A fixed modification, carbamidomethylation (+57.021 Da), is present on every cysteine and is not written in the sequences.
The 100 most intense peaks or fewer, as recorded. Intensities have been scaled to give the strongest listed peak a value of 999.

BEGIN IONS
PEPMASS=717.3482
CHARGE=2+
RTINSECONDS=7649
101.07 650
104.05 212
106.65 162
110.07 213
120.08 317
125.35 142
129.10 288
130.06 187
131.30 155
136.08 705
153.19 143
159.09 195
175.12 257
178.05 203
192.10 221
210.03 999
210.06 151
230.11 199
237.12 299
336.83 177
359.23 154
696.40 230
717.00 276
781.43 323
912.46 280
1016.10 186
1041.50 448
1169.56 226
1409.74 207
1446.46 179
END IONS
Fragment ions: [(104.05, "immonium M"), (120.08, "immonium F"), (136.08, "immonium Y"), (175.12, "y1"), (237.12, "a2"), (781.43, "y6"), (912.46, "y7"), (1041.50, "y8"), (1169.56, "y9")]
Peptide matches:
- YTQEMFNVFVR [0.99]
Theoretical neutral mass: 1432.6809 Da | Mass error: +0.6 ppm | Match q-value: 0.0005 | Protein match: Uncharacterized protein (LtaPh_3431100, A0A640KRZ0) | Residues: 82-92 | Precursor neutral mass: 1432.682 Da | Stretches of unproven order: Y1-T2, F6-V10

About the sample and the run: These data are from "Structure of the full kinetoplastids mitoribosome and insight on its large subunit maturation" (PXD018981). Organisms in this study: Leishmania tarentolae and Trypanosoma cruzi cruzi. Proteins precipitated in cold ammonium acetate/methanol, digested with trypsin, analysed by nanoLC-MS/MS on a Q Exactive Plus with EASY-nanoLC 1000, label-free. Digestion protease: trypsin. These are HCD spectra.